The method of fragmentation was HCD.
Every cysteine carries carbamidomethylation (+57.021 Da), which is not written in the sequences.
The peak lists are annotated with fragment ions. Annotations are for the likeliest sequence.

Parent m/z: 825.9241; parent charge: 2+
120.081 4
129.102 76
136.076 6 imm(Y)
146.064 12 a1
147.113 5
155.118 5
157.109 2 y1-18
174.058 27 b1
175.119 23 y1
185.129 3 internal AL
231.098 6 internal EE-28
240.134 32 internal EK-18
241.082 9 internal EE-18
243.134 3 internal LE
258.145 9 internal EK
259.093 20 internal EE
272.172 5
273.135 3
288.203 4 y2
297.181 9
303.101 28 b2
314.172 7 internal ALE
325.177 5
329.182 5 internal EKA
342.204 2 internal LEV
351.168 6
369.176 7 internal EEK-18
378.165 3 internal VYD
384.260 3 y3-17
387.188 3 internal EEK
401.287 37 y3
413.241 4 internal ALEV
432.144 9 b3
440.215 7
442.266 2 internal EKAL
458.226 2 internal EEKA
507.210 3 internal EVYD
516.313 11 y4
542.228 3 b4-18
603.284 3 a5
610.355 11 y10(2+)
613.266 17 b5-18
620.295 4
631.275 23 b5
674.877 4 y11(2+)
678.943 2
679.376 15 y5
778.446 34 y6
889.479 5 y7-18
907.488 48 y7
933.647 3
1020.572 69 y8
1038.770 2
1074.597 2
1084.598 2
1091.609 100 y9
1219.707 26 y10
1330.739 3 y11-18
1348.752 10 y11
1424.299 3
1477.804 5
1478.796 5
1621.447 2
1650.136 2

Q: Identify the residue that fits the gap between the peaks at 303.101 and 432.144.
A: gap=129.043; residue=glutamate (E); residue mass=129.043

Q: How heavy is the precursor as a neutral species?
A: From (m/z − 1.00728) × 2 we get 1649.834 Da.

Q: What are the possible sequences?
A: [Acetyl]-MEEKALEVYDLIR (prob. 99%)